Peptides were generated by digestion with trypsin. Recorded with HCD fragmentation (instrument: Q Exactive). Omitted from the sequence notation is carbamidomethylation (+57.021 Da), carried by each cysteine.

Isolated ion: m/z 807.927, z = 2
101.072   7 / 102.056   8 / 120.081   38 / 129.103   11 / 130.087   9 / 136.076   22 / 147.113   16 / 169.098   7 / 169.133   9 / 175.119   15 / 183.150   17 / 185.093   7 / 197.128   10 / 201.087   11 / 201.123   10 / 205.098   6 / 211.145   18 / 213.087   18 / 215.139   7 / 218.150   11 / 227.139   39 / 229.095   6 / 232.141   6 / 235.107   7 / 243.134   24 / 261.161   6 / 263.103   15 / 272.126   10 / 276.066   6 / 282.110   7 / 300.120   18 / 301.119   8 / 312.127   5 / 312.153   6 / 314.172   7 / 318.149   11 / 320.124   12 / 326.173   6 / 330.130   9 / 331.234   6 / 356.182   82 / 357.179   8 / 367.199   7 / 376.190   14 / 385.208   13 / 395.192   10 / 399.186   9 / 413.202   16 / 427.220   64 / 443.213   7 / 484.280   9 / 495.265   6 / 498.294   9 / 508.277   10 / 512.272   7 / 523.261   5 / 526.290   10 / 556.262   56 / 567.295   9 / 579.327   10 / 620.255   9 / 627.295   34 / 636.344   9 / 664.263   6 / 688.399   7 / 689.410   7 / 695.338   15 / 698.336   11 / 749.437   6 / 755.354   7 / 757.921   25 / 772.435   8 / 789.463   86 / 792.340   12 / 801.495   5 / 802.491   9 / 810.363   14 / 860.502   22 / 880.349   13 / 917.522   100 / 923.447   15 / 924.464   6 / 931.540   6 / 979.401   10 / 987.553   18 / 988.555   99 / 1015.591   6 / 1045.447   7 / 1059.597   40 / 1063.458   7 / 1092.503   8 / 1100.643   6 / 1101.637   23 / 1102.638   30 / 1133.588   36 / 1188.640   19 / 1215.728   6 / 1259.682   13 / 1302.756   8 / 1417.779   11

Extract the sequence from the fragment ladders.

The precursor ion (m/z 807.927, charge 2+) has a neutral mass of 1613.839 Da.

y series read C-terminus first; origin at water plus a proton (19.018):
y1 175.119: +156.101 = R
y? 579.327: +404.208 = an unread stretch
y? 789.463: +210.136 = a gap that may be L/I + P (this step gives no order)
y? 860.502: +71.039 = A
y? 917.522: +57.020 = G
y? 988.555: +71.033 = A
y? 1059.597: +71.042 = A
y? 1188.640: +129.043 = E
y? 1259.682: +71.042 = A
Going from the last y ion to the whole peptide (MH+): 355.16 = an unread stretch

Reading the b ions from the N-terminus, with a proton (1.007) as the start:
b? 227.139: +226.132 = an unread stretch
b? 356.182: +129.043 = E
b? 427.220: +71.038 = A
b? 556.262: +129.042 = E
b? 627.295: +71.033 = A
b? 698.336: +71.041 = A
b? 755.354: +57.018 = G
b? 923.447: +168.093 = a gap that may be A + P (this step gives no order)

The complement of y 789.463 lies 97.06 from b 923.447: P
The complement of y 579.327 lies 113.08 from b 923.447: L/I

Putting the steps together: [gap 226.132]EAEAAGAPL[gap 404.208]R. This is not a full sequence. L stands for leucine or isoleucine, which have the same mass.

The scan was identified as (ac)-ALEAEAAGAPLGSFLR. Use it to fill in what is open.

- (ac)-AL: calculated 226.132, observed 226.132
- GSFL: calculated 404.206, observed 404.208
Whole peptide: calculated 1613.841 Da, measured 1613.839.

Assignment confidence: 0.99
What each peak is: 175.119 is y1 | 579.327 is y5 | 789.463 is y7 | 860.502 is y8 | 917.522 is y9 | 988.555 is y10 | 1059.597 is y11 | 1188.640 is y12 | 1259.682 is y13 | 227.139 is b2 | 356.182 is b3 | 427.220 is b4 | 556.262 is b5 | 627.295 is b6 | 698.336 is b7 | 755.354 is b8 | 923.447 is b10 | 772.435 is y7-NH3 | 169.098 is int. AP | 183.150 is int. PL-CO | 201.087 is int. EA | 211.145 is int. PL | 215.139 is int. LE-CO | 235.107 is int. SF | 243.134 is int. LE | 261.161 is int. FL | 272.126 is int. AEA | 314.172 is int. LEA | 330.130 is int. EAE | 443.213 is int. LEAE | 102.056 is imm E | 120.081 is imm F
Probable co-eluting peptide: YEDGVLDPSSIIPLIDGGTEGFK [z=3] - 147.113 is y1 | 695.338 is y7 | 792.340 is b7 | 810.363 is y8 | 1063.458 is b10 | 1133.588 is y11